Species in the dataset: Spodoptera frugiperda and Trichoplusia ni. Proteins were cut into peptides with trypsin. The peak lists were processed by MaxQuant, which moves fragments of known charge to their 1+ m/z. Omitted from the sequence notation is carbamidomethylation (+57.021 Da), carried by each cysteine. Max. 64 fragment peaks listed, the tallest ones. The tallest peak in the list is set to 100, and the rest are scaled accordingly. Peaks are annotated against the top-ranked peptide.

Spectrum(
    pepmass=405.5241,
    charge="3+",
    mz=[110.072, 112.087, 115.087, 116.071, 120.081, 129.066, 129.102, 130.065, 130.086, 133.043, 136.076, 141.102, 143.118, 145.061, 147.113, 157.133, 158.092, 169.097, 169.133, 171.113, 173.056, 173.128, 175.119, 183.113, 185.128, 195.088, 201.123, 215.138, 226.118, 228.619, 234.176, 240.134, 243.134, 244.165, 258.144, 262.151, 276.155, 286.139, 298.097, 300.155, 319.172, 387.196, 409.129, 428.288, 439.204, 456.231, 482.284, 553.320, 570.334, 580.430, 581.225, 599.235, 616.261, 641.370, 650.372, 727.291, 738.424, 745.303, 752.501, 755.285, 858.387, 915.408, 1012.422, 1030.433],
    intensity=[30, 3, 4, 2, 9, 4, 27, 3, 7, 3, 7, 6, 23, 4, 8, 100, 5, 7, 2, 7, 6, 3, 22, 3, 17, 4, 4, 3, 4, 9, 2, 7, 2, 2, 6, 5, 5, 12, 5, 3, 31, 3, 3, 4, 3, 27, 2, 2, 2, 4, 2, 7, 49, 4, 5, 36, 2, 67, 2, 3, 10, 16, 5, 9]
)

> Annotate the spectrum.
immonium H	110.07
immonium R-NH3	112.09
immonium C(cam)	133.04
int GI-CO	143.12
int GS	145.06
a2	157.13
y1-NH3	158.09
int GI	171.11
int DG	173.06
y1	175.12
b2	185.13
int HG	195.09
int IE-CO	215.14
y4 2+	228.62
int IE	243.13
y2	262.15
int LDG	286.14
int CH	298.10
b3	300.16
y3	319.17
y4-NH3	439.20
y4	456.23
y5-NH3	599.24
y5	616.26
y6-H2O	727.29
y6	745.30
y7	858.39
y8	915.41
y9-H2O	1012.42
y9	1030.43

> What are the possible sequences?
ALDGIECHGSR
Confidence in the match: 0.99
Could also be: n/a

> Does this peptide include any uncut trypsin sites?
Missed sites: 0.

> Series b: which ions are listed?
b2 and b3.

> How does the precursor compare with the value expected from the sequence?
The calculated m/z is 405.5243, so the error is -0.4 ppm.

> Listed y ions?
y1, y2, y3, y4, y5, y6, y7, y8 and y9.